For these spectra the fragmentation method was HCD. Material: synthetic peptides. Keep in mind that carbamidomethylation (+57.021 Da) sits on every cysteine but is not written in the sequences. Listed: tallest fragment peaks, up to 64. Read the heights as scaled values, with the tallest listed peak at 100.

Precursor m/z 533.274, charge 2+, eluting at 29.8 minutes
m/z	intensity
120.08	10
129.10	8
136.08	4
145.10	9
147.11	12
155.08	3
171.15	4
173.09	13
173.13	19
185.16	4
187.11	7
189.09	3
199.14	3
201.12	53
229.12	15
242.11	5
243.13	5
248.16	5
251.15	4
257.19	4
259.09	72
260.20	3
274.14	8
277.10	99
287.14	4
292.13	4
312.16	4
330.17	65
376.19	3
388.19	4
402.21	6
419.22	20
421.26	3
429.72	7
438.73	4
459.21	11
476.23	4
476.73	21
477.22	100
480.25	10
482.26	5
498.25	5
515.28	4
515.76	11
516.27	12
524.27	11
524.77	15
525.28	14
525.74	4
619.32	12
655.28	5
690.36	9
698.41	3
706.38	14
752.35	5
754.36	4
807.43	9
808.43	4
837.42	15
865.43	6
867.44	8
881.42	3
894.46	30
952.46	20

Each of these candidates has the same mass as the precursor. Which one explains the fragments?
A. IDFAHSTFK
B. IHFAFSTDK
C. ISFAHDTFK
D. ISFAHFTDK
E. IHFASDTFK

Option A: IDFAHSTFK.

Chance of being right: 0.99
Fragment annotation:
  120.08 imm F
  129.10 y1-H2O
  147.11 y1
  201.12 a2
  229.12 b2
  376.19 b3
  419.22 y7++
  476.73 y8++
  482.26 y4
  524.27 p-H2O++
  619.32 y5
  690.36 y6
  754.36 b7-H2O
  837.42 y7
  952.46 y8